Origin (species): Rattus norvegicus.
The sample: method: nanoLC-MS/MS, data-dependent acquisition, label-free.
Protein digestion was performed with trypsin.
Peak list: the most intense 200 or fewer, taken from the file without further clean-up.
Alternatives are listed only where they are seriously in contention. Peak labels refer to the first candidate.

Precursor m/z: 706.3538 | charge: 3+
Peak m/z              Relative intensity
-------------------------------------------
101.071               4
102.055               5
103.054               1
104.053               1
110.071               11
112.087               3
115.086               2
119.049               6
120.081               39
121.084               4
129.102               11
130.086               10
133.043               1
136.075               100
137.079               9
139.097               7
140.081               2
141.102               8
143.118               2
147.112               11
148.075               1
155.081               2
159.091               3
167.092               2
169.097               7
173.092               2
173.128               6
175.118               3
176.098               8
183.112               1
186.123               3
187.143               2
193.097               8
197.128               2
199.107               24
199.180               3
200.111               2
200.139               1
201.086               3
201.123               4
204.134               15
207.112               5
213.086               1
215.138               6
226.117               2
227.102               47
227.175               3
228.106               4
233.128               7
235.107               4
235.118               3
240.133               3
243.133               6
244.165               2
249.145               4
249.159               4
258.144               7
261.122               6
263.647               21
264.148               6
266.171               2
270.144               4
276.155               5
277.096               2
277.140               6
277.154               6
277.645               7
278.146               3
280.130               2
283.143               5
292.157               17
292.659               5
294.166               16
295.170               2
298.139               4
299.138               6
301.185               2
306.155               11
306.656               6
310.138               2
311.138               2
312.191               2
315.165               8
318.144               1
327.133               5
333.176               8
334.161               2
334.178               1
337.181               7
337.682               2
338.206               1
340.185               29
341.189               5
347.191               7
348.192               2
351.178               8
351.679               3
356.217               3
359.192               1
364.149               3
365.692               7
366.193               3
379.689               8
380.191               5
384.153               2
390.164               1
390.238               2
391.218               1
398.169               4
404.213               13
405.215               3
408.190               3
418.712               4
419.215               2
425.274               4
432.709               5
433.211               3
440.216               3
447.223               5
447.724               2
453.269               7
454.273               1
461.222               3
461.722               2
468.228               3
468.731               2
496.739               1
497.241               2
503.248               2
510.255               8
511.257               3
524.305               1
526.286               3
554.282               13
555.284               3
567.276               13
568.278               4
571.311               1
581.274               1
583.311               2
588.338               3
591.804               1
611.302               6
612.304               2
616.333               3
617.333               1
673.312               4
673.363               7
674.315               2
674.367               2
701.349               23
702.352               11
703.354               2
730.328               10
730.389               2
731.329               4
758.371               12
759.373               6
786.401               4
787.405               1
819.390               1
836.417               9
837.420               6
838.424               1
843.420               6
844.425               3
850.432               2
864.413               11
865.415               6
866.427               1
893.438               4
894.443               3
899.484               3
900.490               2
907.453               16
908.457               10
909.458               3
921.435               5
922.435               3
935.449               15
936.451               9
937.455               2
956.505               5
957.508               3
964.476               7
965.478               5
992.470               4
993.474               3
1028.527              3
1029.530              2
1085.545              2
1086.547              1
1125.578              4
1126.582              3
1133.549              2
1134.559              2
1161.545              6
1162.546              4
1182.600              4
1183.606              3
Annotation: 102.055 immonium E, 110.071 immonium H, 112.087 immonium R-NH3, 120.081 immonium F, 121.084 immonium F 13C, 129.102 y1-H2O, 130.086 y1-NH3, 136.075 immonium Y, 137.079 immonium Y 13C, 141.102 internal AP-CO, 147.112 y1, 167.092 y2++, 169.097 internal AP, 199.107 internal PE-CO, 199.180 internal LL-CO, 200.111 internal PE-CO 13C, 207.112 internal YA-CO, 215.138 internal EL-CO, 227.102 internal PE, 227.175 internal LL, 228.106 internal PE 13C, 233.128 internal PY-CO, 235.107 internal YA, 235.118 internal HP, 243.133 internal EL, 249.159 internal LY-CO, 261.122 internal PY, 266.171 a2, 276.155 b2-H2O, 277.140 b2-NH3, 277.154 internal LY, 277.645 b4++, 278.146 b4++ 13C, 280.130 internal APE-H2O, 283.143 internal YF-CO, 294.166 b2, 295.170 b2 13C, 298.139 internal APE, 299.138 internal YY-CO, 311.138 internal YF, 315.165 y2-H2O, 327.133 internal YY, 333.176 y2, 334.178 y2 13C, 338.206 internal ELL-H2O, 340.185 internal PEL, 341.189 internal PEL 13C, 351.178 b5++, 351.679 b5++ 13C, 356.217 internal ELL, 390.238 internal LLY, 391.218 b3, 398.169 internal YYA, 404.213 y3, 405.215 y3 13C, 408.190 internal PYF, 432.709 b6++, 433.211 b6++ 13C, 440.216 internal LYY, 453.269 internal PELL, 454.273 internal PELL 13C, 468.228 b7++, 468.731 b7++ 13C, 511.257 internal LYYA, 526.286 a4, 554.282 b4, 555.284 b4 13C, 567.276 y4, 568.278 y4 13C, 581.274 b9++, 591.804 y9++, 616.333 internal PELLY, 617.333 internal PELLY 13C, 701.349 b5, 702.352 b5 13C, 703.354 b5 13C2, 836.417 a6, 837.420 a6 13C, 838.424 a6 13C2, 843.420 y6, 844.425 y6 13C, 864.413 b6, 865.415 b6 13C, 907.453 a7, 908.457 a7 13C, 909.458 a7 13C2, 935.449 b7, 936.451 b7 13C, 937.455 b7 13C2, 956.505 y7, 957.508 y7 13C, 1085.545 y8, 1086.547 y8 13C, 1133.549 a9, 1134.559 a9 13C, 1161.545 b9, 1162.546 b9 13C, 1182.600 y9, 1183.606 y9 13C
Top hit: RHPYFYAPELLYYAE[Carbamidomethyl]K, 70%